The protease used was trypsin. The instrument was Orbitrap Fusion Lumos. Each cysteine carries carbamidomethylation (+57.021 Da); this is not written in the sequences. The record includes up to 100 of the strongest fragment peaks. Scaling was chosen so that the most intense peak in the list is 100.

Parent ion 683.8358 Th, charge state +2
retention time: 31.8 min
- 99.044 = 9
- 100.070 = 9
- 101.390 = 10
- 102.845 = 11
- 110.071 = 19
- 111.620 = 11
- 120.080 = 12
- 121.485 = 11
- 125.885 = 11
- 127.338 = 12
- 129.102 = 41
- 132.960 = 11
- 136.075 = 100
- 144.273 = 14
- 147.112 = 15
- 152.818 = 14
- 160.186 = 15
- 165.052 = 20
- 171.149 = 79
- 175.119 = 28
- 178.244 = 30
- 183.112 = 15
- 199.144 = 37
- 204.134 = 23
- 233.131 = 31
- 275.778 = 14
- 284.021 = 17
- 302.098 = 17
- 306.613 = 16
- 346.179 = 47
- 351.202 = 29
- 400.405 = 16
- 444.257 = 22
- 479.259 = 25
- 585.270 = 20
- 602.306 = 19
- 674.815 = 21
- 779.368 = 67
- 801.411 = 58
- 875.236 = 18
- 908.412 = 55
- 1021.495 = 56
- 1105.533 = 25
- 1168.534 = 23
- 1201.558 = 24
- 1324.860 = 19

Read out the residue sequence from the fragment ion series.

Precursor (2+) at m/z 683.8358: neutral mass 1365.657 Da.

y series, C-terminal residue first, counted from water plus a proton (19.018):
y1 147.112: +128.094 = K
y2 204.134: +57.022 = G
y3 351.202: +147.068 = F
y4 479.259: +128.057 = Q
y ion 779.368: +300.109 = a gap (could be H + Y, or N + W, in either order)
y ion 908.412: +129.044 = E
y ion 1021.495: +113.083 = L/I
y ion 1168.534: +147.039 = M(+15.99)
How far from the last y ion to MH+? 198.13 = a mass that would fit V + V

b ladder, starting at 1.007 for a proton, read from the N-terminus:
b2 199.144: +198.137 = a mass that would fit V + V
b3 346.179: +147.035 = M(+15.99)

Combined: <gap 198.137>M[Oxidation]LE<gap 300.109>QFGK. These steps give only the mass of each gap. Any L could be I.

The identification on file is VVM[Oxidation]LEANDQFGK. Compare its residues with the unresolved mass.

VV accounts for the 198.137 gap (calc. 198.137).
AND accounts for the 300.109 gap (calc. 300.107).
Whole peptide: calculated 1365.660 Da, measured 1365.657.

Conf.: almost certain, 99%
Assignments: 120.08 Imm-F, 129.10 y1-18, 147.11 y1, 171.15 a2, 199.14 b2, 204.13 y2, 346.18 b3, 351.20 y3, 479.26 y4, 779.37 y7, 908.41 y8, 1021.50 y9, 1168.53 y10